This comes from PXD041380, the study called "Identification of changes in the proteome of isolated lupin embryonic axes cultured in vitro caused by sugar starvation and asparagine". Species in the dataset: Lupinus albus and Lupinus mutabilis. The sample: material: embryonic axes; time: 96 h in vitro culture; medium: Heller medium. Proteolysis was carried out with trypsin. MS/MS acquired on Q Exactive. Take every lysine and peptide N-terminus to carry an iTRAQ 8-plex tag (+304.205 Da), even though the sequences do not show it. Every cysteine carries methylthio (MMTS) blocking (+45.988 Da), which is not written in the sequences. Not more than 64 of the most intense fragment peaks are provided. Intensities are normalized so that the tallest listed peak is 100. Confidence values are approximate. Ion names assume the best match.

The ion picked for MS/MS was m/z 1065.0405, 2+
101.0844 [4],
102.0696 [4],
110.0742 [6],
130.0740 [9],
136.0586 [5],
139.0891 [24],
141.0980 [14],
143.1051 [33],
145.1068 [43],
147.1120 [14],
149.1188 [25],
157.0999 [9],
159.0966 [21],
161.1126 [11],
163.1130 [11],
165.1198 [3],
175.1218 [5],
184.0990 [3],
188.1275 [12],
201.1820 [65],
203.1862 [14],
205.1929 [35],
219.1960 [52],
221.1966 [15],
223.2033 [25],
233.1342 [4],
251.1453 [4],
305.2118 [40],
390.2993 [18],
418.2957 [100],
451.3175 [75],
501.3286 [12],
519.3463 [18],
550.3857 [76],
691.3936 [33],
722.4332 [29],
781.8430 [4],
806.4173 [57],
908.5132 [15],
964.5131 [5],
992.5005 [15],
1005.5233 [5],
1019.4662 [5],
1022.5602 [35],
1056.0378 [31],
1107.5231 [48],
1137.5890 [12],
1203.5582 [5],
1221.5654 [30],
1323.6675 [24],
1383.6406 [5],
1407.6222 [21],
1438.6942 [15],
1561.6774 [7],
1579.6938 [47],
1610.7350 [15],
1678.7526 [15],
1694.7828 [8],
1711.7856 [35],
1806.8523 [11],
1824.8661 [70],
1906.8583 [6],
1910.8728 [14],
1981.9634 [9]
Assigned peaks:
- 418.2957: b1
- 550.3857: y2
- 451.3175: y1
- 806.4173: b5
- 1107.5231: b7
- 1579.6938: b11
- 305.2118: intact tag
- 1711.7856: y12
- 1022.5602: y6
- 691.3936: b4
- 1056.0378: precursor-H2O++
- 1221.5654: b8
- 722.4332: y4
- 1323.6675: y8
- 390.2993: a1
- 519.3463: b2
- 1678.7526: b12
- 1438.6942: y9
- 992.5005: b6
- 1610.7350: y11
- 908.5132: y5
- 501.3286: b2-H2O
- 1137.5890: y7
- 1561.6774: b11-H2O
- 1203.5582: b8-H2O
- 1005.5233: y6-NH3
Rank 1: ITGDDWDNWGDVK (99%)
Matched intensity: 56%
Protein: Alpha-galactosidase (Lalb_Chr23g0277621, A0A6A4ND56)
Position in protein: 273-285
Residues whose order the peaks leave open: G3-D4, G10-D11